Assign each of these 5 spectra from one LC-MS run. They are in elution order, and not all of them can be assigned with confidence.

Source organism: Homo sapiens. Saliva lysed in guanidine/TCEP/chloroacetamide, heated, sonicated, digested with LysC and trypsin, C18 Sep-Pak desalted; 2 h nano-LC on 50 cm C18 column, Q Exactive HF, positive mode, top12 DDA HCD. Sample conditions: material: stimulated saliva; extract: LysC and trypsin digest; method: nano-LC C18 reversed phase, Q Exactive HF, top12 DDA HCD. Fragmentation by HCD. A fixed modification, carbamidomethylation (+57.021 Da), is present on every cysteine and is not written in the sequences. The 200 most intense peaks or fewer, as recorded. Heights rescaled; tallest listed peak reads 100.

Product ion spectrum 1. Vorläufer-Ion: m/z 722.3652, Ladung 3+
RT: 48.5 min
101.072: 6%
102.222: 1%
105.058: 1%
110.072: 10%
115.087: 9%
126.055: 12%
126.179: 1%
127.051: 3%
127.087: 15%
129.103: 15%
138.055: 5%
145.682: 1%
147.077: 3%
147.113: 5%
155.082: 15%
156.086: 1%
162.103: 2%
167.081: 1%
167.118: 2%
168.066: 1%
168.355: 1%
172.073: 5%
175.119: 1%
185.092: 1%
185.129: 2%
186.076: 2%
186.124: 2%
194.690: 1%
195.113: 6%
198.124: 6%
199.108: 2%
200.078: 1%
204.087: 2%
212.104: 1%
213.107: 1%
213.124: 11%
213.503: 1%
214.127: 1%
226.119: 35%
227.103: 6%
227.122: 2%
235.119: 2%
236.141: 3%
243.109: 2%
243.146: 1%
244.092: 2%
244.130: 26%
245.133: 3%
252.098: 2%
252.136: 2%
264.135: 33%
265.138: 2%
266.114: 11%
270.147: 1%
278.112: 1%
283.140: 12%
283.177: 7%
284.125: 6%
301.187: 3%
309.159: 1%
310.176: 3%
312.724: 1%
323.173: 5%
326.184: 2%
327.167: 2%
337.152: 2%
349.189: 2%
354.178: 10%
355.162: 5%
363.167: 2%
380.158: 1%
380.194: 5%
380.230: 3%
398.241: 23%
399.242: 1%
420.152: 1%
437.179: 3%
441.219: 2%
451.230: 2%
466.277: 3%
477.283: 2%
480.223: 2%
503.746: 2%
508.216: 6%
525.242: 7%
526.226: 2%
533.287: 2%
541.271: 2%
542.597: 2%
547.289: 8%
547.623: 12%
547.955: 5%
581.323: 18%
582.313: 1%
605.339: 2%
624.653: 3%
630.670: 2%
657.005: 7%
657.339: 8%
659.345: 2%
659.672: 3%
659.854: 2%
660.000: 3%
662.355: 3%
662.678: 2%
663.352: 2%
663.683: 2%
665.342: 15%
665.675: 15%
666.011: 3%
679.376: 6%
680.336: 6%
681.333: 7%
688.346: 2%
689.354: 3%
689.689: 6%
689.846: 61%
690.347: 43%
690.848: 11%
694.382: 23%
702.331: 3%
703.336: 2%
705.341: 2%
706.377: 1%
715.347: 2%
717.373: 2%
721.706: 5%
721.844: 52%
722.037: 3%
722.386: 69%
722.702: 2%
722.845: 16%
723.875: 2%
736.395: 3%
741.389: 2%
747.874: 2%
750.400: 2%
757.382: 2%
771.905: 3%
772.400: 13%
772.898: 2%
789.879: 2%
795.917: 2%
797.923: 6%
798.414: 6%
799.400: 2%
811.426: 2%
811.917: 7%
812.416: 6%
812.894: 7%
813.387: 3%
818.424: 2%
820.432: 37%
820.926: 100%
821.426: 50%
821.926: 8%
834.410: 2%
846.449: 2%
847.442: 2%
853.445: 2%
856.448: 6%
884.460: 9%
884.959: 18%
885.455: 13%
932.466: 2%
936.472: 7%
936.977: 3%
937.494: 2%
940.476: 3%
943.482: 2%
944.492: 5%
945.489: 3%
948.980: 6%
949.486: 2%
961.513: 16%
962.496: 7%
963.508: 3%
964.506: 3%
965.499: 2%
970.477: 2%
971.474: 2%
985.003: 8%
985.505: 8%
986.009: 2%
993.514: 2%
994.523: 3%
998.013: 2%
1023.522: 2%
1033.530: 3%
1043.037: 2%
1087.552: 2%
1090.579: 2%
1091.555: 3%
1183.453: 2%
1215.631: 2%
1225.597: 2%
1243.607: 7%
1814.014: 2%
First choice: GNPQGAPPQGGNKPQ(+0.98)GPPSPPGK (45%); else GNPQGAPPQGGN(+0.98)KPQGPPSPPGK (35%); else GNPQGAPPQ(+0.98)GGNKPQGPPSPPGK (20%)
The peaks do not settle the modification site.
Annotated peaks (top candidate): 101.072 -> immonium Q, 129.103 -> y1-H2O, 147.113 -> y1, 172.073 -> b2, 186.124 -> y2-H2O, 226.119 -> internal GAP, 227.122 -> internal GAP+i, 243.109 -> internal QGG, 252.098 -> b3-NH3, 252.136 -> internal GPP, 283.140 -> internal PQG, 283.177 -> y3-H2O, 284.125 -> internal PQ(+0.98)G, 301.187 -> y3, 323.173 -> internal PPQ, 354.178 -> internal PQGA, 380.158 -> b4-NH3, 380.194 -> internal PPQG, 380.230 -> y4-H2O, 398.241 -> y4, 399.242 -> y4+i, 437.179 -> b5-NH3, 451.230 -> internal PQGAP, 508.216 -> b6-NH3, 525.242 -> b6, 659.854 -> y14(2+), 662.355 -> y7-NH3, 665.342 -> y21(3+), 665.675 -> y21(3+)+i, 666.011 -> y21(3+)+2i, 679.376 -> y7, 702.331 -> b8-NH3, 703.336 -> b8-NH3+i, 715.347 -> b15(2+), 736.395 -> y8, 772.400 -> y16(2+), 772.898 -> y16(2+)+i, 811.917 -> y17-H2O(2+), 812.416 -> y17-H2O(2+)+i, 820.926 -> y17(2+), 821.426 -> y17(2+)+i, 821.926 -> y17(2+)+2i, 847.442 -> y9-H2O, 856.448 -> y18(2+), 884.959 -> y19(2+), 885.455 -> y19(2+)+i, 940.476 -> y20-NH3(2+), 944.492 -> y10-H2O, 945.489 -> y10-H2O+i, 948.980 -> y20(2+), 949.486 -> y20(2+)+i, 962.496 -> y10, 963.508 -> y10+i, 964.506 -> y10+2i, 1090.579 -> y11

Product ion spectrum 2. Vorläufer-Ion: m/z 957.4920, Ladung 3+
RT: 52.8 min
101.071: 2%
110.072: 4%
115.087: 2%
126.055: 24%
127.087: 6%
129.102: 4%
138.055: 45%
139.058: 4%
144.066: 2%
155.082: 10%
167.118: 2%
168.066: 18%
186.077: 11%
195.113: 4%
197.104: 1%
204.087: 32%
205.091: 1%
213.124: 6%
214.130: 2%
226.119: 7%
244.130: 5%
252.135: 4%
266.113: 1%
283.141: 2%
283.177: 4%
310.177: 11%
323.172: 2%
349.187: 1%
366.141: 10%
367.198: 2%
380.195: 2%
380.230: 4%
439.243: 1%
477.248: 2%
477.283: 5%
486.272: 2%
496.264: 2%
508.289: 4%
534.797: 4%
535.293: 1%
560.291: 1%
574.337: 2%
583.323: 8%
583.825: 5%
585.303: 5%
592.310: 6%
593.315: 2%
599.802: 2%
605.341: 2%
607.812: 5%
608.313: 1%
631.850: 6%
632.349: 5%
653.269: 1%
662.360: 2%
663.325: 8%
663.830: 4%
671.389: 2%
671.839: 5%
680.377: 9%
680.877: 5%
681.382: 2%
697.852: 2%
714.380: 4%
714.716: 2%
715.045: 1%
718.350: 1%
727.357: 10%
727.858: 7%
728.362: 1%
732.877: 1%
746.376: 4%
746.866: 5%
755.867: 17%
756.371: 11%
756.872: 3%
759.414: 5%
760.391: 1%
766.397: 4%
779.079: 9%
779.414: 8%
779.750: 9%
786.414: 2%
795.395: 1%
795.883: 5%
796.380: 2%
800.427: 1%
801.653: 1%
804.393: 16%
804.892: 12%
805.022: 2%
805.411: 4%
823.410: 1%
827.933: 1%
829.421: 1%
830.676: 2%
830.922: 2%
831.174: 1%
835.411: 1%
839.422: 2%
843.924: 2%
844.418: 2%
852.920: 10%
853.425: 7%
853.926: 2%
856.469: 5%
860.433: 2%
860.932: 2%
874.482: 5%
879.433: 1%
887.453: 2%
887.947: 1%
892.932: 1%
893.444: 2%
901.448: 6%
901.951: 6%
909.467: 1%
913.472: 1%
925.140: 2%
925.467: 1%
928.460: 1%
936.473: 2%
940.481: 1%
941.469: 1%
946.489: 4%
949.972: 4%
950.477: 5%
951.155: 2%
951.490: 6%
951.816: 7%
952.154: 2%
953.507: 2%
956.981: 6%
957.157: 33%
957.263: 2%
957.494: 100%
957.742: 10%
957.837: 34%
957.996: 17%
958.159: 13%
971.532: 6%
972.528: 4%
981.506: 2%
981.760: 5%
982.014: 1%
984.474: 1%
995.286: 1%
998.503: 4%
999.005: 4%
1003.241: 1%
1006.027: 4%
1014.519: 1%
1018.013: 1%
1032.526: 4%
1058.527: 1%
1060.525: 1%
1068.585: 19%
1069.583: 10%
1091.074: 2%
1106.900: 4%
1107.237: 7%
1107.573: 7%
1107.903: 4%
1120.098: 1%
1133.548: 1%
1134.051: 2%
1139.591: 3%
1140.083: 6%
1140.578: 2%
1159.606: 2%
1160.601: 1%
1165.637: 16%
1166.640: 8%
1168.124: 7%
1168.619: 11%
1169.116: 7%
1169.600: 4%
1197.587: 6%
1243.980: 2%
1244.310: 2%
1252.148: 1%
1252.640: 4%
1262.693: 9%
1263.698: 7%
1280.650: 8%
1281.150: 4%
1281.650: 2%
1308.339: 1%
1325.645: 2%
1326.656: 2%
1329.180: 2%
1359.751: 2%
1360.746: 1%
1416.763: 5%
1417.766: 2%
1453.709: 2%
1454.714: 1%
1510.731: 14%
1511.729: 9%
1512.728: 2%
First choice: GRPQGPPQQGGHQQGPPPPPPGKPQGPPP at M+1 (90%)
Bonds covered: 18 of 28
Annotated peaks: 101.071 -> immonium Q, 110.072 -> immonium H, 127.087 -> internal GP-CO, 155.082 -> internal GP, 195.113 -> y2-H2O, 197.104 -> b2-NH3, 213.124 -> y2, 214.130 -> b2, 226.119 -> internal PQ, 252.135 -> internal GPP, 283.141 -> internal PQG, 283.177 -> internal PGK, 310.177 -> y3, 323.172 -> internal PPQ, 349.187 -> y4-H2O, 367.198 -> y4, 380.195 -> internal PQGP, 380.230 -> internal PPGK, 439.243 -> b4, 477.248 -> internal PQGPP, 477.283 -> internal PPPGK, 486.272 -> y10(2+), 496.264 -> b5, 508.289 -> internal PGKPQ, 534.797 -> y11(2+), 535.293 -> y11(2+)+i, 574.337 -> internal PPPPGK, 583.323 -> y12(2+), 583.825 -> y12(2+)+i, 592.310 -> y6, 593.315 -> y6+i, 605.341 -> internal PPGKPQ, 631.850 -> y13(2+), 632.349 -> y13(2+)+i, 663.325 -> b13(2+), 663.830 -> b13(2+)+i, 680.377 -> y14(2+), 680.877 -> y14(2+)+i, 681.382 -> y14(2+)+2i, 718.350 -> b14-H2O(2+), 727.357 -> b14(2+), 727.858 -> b14(2+)+i, 728.362 -> b14(2+)+2i, 746.866 -> b15-H2O(2+), 755.867 -> b15(2+), 756.371 -> b15(2+)+i, 756.872 -> b15(2+)+2i, 795.395 -> b16-H2O(2+), 795.883 -> b16-NH3(2+), 796.380 -> b16-NH3(2+)+i, 804.393 -> b16(2+), 804.892 -> b16(2+)+i, 843.924 -> b17-H2O(2+), 844.418 -> b17-H2O(2+)+i, 852.920 -> b17(2+), 853.425 -> b17(2+)+i, 853.926 -> b17(2+)+2i, 874.482 -> y9, 892.932 -> b18-NH3(2+), 901.448 -> b18(2+), 901.951 -> b18(2+)+i, 941.469 -> b19-NH3(2+), 946.489 -> b9, 949.972 -> b19(2+), 950.477 -> b19(2+)+i, 951.155 -> precursor-H2O(3+), 951.490 -> precursor-NH3(3+), 957.157 -> precursor(3+), 957.494 -> precursor(3+)+i, 971.532 -> y10, 972.528 -> y10+i, 998.503 -> b20(2+), 999.005 -> b20(2+)+i, 1018.013 -> y21-NH3(2+), 1060.525 -> b11, 1068.585 -> y11, 1069.583 -> y11+i, 1139.591 -> b23(2+), 1140.083 -> b23(2+)+i, 1140.578 -> b23(2+)+2i, 1165.637 -> y12, 1166.640 -> y12+i, 1169.600 -> a12, 1197.587 -> b12, 1252.148 -> b25(2+), 1252.640 -> b25(2+)+i, 1262.693 -> y13, 1263.698 -> y13+i, 1280.650 -> b26(2+), 1281.150 -> b26(2+)+i, 1281.650 -> b26(2+)+2i, 1325.645 -> b13, 1326.656 -> b13+i, 1329.180 -> b27(2+), 1359.751 -> y14, 1360.746 -> y14+i, 1416.763 -> y15, 1417.766 -> y15+i, 1453.709 -> b14, 1454.714 -> b14+i, 1510.731 -> b15, 1511.729 -> b15+i, 1512.728 -> b15+2i

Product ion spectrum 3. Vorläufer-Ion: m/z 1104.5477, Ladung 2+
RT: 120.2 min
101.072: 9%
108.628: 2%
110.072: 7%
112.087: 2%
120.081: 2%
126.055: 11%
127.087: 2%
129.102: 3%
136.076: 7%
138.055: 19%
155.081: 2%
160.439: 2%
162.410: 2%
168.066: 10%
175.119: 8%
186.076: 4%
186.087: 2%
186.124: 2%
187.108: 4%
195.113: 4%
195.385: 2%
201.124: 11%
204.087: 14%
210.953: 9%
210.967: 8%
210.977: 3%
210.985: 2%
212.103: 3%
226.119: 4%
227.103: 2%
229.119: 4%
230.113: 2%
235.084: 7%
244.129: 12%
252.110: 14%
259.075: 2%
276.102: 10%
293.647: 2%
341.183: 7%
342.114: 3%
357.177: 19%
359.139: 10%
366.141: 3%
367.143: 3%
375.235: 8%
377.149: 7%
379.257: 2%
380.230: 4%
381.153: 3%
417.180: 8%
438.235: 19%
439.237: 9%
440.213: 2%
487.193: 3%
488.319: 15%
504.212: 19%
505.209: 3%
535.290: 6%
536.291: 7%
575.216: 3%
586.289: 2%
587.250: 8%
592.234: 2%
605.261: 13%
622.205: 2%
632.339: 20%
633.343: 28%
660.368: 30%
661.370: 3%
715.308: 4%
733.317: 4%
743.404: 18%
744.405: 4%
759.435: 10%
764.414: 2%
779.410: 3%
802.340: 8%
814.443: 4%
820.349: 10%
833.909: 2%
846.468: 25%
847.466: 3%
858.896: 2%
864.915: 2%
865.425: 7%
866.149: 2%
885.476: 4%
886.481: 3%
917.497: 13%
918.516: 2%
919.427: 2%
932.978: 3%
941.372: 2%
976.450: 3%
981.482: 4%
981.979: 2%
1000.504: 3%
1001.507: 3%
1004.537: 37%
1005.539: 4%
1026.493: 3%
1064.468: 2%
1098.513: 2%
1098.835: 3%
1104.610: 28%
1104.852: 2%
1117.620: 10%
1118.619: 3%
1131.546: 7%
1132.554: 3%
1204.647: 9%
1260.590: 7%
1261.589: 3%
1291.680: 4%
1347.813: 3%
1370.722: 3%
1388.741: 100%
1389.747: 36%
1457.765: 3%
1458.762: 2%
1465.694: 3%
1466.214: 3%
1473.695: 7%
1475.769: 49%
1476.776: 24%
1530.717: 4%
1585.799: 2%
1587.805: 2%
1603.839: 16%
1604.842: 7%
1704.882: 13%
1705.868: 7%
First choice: DIQM(+15.99)TQSPSSLSASVGDRVTI (99%)
Bonds covered: 15 of 20
Annotated peaks: 101.072 -> immonium Q, 112.087 -> immonium R-NH3, 187.108 -> internal SV, 201.124 -> a2, 212.103 -> internal TQ-H2O, 226.119 -> internal SVG-H2O, 229.119 -> b2, 230.113 -> internal TQ, 244.129 -> internal SVG, 276.102 -> internal QM(+15.99), 357.177 -> b3, 359.139 -> internal QM(+15.99)T-H2O, 377.149 -> internal QM(+15.99)T, 440.213 -> b4-CH4SO, 488.319 -> y4, 504.212 -> b4, 505.209 -> internal QM(+15.99)TQ, 587.250 -> b5-H2O, 605.261 -> b5, 660.368 -> y6, 661.370 -> y6+i, 715.308 -> b6-H2O, 733.317 -> b6, 759.435 -> y7, 802.340 -> b7-H2O, 820.349 -> b7, 846.468 -> y8, 847.466 -> y8+i, 917.497 -> y9, 981.482 -> y19-H2O(2+), 981.979 -> y19-H2O(2+)+i, 1004.537 -> y10, 1005.539 -> y10+i, 1117.620 -> y11, 1118.619 -> y11+i, 1204.647 -> y12, 1291.680 -> y13, 1370.722 -> y14-H2O, 1388.741 -> y14, 1389.747 -> y14+i, 1457.765 -> y15-H2O, 1458.762 -> y15-H2O+i, 1475.769 -> y15, 1476.776 -> y15+i, 1530.717 -> b15-H2O, 1585.799 -> y16-H2O, 1603.839 -> y16, 1604.842 -> y16+i, 1704.882 -> y17

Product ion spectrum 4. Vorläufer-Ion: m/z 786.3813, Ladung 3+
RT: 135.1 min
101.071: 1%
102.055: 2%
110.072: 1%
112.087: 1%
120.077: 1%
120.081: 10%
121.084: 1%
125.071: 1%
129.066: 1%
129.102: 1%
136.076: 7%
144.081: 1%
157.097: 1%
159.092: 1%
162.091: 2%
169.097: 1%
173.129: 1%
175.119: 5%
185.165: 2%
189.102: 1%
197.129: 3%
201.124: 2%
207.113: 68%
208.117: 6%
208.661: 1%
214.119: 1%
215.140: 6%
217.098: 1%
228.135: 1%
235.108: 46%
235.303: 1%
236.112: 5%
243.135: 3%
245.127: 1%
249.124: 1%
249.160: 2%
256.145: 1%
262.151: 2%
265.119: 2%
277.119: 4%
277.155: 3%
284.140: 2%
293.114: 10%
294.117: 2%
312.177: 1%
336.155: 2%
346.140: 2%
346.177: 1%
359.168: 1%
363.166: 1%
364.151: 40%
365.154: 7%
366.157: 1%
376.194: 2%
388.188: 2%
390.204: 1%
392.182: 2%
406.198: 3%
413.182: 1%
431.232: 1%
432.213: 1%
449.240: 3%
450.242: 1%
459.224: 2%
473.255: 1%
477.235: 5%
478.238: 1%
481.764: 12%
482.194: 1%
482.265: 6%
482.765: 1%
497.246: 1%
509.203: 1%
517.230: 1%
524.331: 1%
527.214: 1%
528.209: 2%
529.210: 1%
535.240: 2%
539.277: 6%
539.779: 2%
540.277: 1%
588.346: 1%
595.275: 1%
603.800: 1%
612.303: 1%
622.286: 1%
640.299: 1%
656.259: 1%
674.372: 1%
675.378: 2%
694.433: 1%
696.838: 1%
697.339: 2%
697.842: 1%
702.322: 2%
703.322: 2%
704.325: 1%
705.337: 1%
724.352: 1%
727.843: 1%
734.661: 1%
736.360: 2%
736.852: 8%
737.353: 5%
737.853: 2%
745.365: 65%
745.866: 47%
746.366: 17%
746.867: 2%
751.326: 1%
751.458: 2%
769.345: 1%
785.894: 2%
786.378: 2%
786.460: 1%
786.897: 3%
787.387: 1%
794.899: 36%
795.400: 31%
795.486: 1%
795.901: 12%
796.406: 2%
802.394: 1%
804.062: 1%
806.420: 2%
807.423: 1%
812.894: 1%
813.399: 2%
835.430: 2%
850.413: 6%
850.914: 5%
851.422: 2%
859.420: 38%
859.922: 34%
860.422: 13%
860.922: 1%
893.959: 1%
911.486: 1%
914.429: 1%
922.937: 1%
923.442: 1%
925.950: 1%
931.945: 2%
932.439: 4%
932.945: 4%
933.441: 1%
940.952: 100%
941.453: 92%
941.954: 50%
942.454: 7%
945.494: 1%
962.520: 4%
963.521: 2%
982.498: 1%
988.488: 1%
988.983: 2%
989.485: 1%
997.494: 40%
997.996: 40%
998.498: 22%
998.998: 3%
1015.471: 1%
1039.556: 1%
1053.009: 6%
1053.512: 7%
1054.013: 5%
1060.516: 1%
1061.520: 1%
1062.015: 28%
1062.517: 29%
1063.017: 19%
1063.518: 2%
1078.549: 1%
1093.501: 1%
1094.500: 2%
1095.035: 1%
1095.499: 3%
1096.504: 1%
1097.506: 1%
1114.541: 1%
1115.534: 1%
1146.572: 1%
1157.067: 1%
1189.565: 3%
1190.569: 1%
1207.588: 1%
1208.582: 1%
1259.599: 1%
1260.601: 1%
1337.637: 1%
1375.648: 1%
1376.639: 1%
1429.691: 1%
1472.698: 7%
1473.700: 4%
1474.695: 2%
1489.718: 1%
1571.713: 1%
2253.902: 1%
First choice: SFEIYEVPWEDRMSLVNSR (99%)
Bonds covered: 16 of 18
Annotated peaks: 102.055 -> immonium E, 112.087 -> immonium R-NH3, 120.081 -> immonium F, 121.084 -> immonium F+i, 136.076 -> immonium Y, 159.092 -> immonium W, 173.129 -> internal SL-CO, 175.119 -> y1, 197.129 -> internal VP, 201.124 -> internal SL, 207.113 -> a2, 208.117 -> a2+i, 214.119 -> internal VN, 215.140 -> internal EI-CO, 217.098 -> b2-H2O, 235.108 -> b2, 236.112 -> b2+i, 243.135 -> internal EI, 245.127 -> y2-NH3, 249.124 -> internal FE-CO, 249.160 -> internal IY-CO, 256.145 -> internal PW-CO, 262.151 -> y2, 265.119 -> internal YE-CO, 277.119 -> internal FE, 277.155 -> internal IY, 284.140 -> internal PW, 293.114 -> internal YE, 294.117 -> internal YE+i, 336.155 -> a3, 346.140 -> b3-H2O, 359.168 -> y3-NH3, 364.151 -> b3, 365.154 -> b3+i, 366.157 -> b3+2i, 376.194 -> y3, 388.188 -> internal EIY-H2O, 390.204 -> internal FEI, 392.182 -> internal YEV, 406.198 -> internal EIY, 413.182 -> internal PWE, 431.232 -> internal MSLV, 449.240 -> a4, 450.242 -> a4+i, 459.224 -> b4-H2O, 473.255 -> y8-NH3(2+), 477.235 -> b4, 478.238 -> b4+i, 481.764 -> y8(2+), 482.265 -> y8(2+)+i, 482.765 -> y8(2+)+2i, 528.209 -> internal PWED, 529.210 -> internal PWED+i, 535.240 -> internal EIYE, 539.277 -> y9(2+), 539.779 -> y9(2+)+i, 540.277 -> y9(2+)+2i, 588.346 -> y5, 603.800 -> y10(2+), 612.303 -> a5, 622.286 -> b5-H2O, 640.299 -> b5, 675.378 -> y6, 696.838 -> y11(2+), 697.339 -> y11(2+)+i, 697.842 -> y11(2+)+2i, 736.360 -> y12-H2O(2+), 736.852 -> y12-NH3(2+), 737.353 -> y12-NH3(2+)+i, 737.853 -> y12-NH3(2+)+2i, 745.365 -> y12(2+), 745.866 -> y12(2+)+i, 746.366 -> y12(2+)+2i, 746.867 -> y12(2+)+3i, 751.326 -> b6-H2O, 769.345 -> b6, 786.378 -> precursor(3+), 794.899 -> y13(2+), 795.400 -> y13(2+)+i, 795.901 -> y13(2+)+2i, 796.406 -> y13(2+)+3i, 806.420 -> y7, 807.423 -> y7+i, 859.420 -> y14(2+), 859.922 -> y14(2+)+i, 860.422 -> y14(2+)+2i, 860.922 -> y14(2+)+3i, 931.945 -> y15-H2O(2+), 932.439 -> y15-NH3(2+), 932.945 -> y15-NH3(2+)+i, 933.441 -> y15-NH3(2+)+2i, 940.952 -> y15(2+), 941.453 -> y15(2+)+i, 941.954 -> y15(2+)+2i, 942.454 -> y15(2+)+3i, 945.494 -> y8-NH3, 962.520 -> y8, 963.521 -> y8+i, 988.488 -> y16-H2O(2+), 988.983 -> y16-NH3(2+), 989.485 -> y16-NH3(2+)+i, 997.494 -> y16(2+), 997.996 -> y16(2+)+i, 998.498 -> y16(2+)+2i, 998.998 -> y16(2+)+3i, 1053.009 -> y17-H2O(2+), 1053.512 -> y17-H2O(2+)+i, 1054.013 -> y17-H2O(2+)+2i, 1060.516 -> y9-NH3, 1061.520 -> y9-NH3+i, 1062.015 -> y17(2+), 1062.517 -> y17(2+)+i, 1063.017 -> y17(2+)+2i, 1063.518 -> y17(2+)+3i, 1189.565 -> y10-NH3, 1190.569 -> y10-NH3+i, 1375.648 -> y11-NH3, 1472.698 -> y12-NH3, 1473.700 -> y12-NH3+i, 1474.695 -> y12-NH3+2i, 1489.718 -> y12

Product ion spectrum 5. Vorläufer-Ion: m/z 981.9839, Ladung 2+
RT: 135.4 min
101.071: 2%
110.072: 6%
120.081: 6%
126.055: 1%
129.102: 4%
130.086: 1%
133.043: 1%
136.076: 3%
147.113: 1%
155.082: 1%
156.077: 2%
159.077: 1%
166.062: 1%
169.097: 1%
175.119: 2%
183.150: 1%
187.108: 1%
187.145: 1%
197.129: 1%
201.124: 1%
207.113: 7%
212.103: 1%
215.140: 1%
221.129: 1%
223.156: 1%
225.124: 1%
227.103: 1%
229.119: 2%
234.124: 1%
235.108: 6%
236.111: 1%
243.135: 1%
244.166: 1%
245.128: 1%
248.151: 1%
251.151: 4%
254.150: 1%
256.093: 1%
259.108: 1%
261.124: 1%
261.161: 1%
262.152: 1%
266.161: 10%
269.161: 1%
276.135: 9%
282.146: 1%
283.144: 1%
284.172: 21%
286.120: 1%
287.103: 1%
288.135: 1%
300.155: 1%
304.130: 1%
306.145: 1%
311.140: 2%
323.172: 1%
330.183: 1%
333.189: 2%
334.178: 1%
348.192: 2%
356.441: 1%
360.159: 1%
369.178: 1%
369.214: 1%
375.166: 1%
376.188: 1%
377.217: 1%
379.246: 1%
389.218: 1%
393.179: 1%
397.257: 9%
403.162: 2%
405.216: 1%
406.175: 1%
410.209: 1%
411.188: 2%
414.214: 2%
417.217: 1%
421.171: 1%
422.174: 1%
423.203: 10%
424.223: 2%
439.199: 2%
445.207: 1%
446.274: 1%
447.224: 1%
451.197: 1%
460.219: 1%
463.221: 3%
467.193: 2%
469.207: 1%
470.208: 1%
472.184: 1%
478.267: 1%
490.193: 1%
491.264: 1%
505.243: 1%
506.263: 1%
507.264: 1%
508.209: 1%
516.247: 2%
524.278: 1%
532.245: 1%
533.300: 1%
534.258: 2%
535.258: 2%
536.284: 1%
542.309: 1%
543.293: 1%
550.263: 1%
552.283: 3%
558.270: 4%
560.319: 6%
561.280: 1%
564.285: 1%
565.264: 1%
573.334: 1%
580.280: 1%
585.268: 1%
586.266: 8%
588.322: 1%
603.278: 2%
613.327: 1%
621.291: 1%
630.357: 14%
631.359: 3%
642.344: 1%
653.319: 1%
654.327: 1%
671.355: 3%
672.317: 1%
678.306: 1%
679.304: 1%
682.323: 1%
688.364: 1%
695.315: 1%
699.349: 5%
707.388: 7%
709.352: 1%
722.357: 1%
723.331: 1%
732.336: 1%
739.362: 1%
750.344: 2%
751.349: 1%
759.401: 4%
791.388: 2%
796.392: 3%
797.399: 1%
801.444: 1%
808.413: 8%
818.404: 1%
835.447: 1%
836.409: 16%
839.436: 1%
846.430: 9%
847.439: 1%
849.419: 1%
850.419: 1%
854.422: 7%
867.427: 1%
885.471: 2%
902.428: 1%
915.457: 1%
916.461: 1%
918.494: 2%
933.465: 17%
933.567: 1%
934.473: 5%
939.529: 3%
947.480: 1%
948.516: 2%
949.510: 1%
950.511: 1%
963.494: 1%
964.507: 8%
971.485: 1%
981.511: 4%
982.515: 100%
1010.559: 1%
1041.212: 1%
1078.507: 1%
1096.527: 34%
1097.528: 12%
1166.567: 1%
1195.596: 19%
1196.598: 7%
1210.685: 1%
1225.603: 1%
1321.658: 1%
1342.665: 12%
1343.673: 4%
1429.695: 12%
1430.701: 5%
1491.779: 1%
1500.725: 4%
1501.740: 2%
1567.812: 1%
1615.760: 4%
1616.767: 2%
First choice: SFLDASFVYSSEPSLASR (90%)
Bonds covered: 16 of 17
Annotated peaks: 120.081 -> immonium F, 136.076 -> immonium Y, 159.077 -> internal AS, 175.119 -> y1, 201.124 -> internal SL, 207.113 -> a2, 227.103 -> internal EP, 229.119 -> internal LD, 235.108 -> b2, 236.111 -> b2+i, 245.128 -> y2-NH3, 261.161 -> internal FL, 262.152 -> y2, 288.135 -> internal ASF-H2O, 300.155 -> internal LDA, 306.145 -> internal ASF, 330.183 -> b3-H2O, 333.189 -> y3, 334.178 -> internal SFV, 348.192 -> b3, 369.214 -> internal PSLA, 376.188 -> internal FLD, 405.216 -> internal ASFV, 410.209 -> internal FVY, 421.171 -> internal DASF, 445.207 -> b4-H2O, 446.274 -> y4, 447.224 -> internal FLDA, 463.221 -> b4, 506.263 -> a5, 516.247 -> b5-H2O, 533.300 -> y5, 534.258 -> b5, 603.278 -> b6-H2O, 613.327 -> y6-NH3, 621.291 -> b6, 630.357 -> y6, 631.359 -> y6+i, 750.344 -> b7-H2O, 751.349 -> b7-H2O+i, 759.401 -> y7, 839.436 -> a8, 846.430 -> y8, 847.439 -> y8+i, 849.419 -> b8-H2O, 850.419 -> b8-H2O+i, 867.427 -> b8, 915.457 -> y9-H2O, 916.461 -> y9-H2O+i, 933.465 -> y9, 934.473 -> y9+i, 1096.527 -> y10, 1097.528 -> y10+i, 1195.596 -> y11, 1196.598 -> y11+i, 1342.665 -> y12, 1343.673 -> y12+i, 1429.695 -> y13, 1430.701 -> y13+i, 1500.725 -> y14, 1501.740 -> y14+i, 1615.760 -> y15, 1616.767 -> y15+i